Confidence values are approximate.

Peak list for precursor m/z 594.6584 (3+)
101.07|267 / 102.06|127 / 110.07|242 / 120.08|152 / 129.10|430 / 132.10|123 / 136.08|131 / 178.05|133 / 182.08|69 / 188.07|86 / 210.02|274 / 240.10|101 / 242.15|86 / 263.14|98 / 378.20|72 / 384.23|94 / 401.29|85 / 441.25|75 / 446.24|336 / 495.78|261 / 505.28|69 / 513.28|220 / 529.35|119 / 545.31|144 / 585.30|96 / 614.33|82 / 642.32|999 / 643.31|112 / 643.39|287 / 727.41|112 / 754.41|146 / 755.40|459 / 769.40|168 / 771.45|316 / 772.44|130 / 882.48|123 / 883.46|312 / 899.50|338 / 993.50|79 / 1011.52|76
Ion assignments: {"101.07": "immonium Q", "102.06": "immonium E", "132.10": "y1", "242.15": "internal LQ", "378.20": "b6 2+", "384.23": "b3", "401.29": "y3", "513.28": "b4", "529.35": "y4", "614.33": "a5", "642.32": "b5", "643.39": "y5", "727.41": "a6", "754.41": "y6-NH3", "755.40": "b6", "769.40": "b12 2+", "771.45": "y6", "882.48": "y7-NH3", "883.46": "b7", "899.50": "y7", "993.50": "b8-H2O", "1011.52": "b8"}
Top candidate: RNIEELQQQNQRLL (confidence 0.99)
Formula: C74H128N26O25 | Bonds covered: 11 of 13 | From protein: Nucleoprotein TPR (TPR, P12270) | Position in protein: 541-554 | Measured neutral mass: 1780.953 Da | Residues whose order the peaks leave open: R1-I3

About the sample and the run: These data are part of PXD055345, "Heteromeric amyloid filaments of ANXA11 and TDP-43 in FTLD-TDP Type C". Species of origin: Homo sapiens. Recorded for this sample: material: prefrontal cortex, sarkosyl-insoluble filament extract; clinical group: FTLD-TDP type C; extract: sarkosyl-insoluble, chymotrypsin digest; fraction: 3. Enzyme used for proteolysis: chymotrypsin. How were the spectra acquired? On Q Exactive Plus, using HCD.